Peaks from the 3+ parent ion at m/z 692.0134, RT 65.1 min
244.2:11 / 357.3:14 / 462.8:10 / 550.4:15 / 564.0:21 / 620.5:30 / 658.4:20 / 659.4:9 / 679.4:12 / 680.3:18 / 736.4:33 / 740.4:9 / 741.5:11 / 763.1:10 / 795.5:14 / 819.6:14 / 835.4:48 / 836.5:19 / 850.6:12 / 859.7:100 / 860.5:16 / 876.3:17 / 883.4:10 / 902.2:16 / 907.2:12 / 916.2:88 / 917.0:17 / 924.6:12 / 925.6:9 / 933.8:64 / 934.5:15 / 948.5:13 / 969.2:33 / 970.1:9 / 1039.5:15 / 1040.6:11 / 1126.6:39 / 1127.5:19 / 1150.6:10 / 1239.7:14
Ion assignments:
y2 244.2
y3 357.3
y7²⁺ 462.8
b5 550.4
y9²⁺ 564.0
y10²⁺ 620.5
y5 658.4
y5 iso1 659.4
b6 679.4
b7 736.4
y13²⁺ 763.1
y6 795.5
y14²⁺ 819.6
b8 835.4
b8 iso1 836.5
b15-H2O²⁺ 850.6
b15²⁺ 859.7
y15²⁺ 876.3
b16-H2O²⁺ 907.2
b16²⁺ 916.2
y7 or y16-H2O²⁺ 924.6
y16²⁺ 933.8
b9 948.5
y17²⁺ 969.2
y8 1039.5
y8 iso1 1040.6
y9 1126.6
y9 iso1 1127.5
b11 1150.6
y10 1239.7
Potential peptides: {"HADLLEGVISDEHWDLPK": 0.99}
Elemental formula: C93H140N24O30; Bond coverage: 15 of 17; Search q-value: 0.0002; Stretches of unproven order: W14-D15, P17-K18

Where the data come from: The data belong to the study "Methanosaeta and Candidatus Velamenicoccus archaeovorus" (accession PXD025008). Experimental condition: run type: fraction series; organism: Methanosaeta and Candidatus Velamenicoccus archaeovorus (enrichment culture); material: cells; medium: methanogenic medium with limonene as carbon source; extract: 10 000 S pellet (10kS cells); fraction: gel slice 04. enzyme=trypsin. The peptide ions were fragmented by CID; the mass spectrometer was LTQ Orbitrap Velos. Fragment tolerance: 0.5 m/z.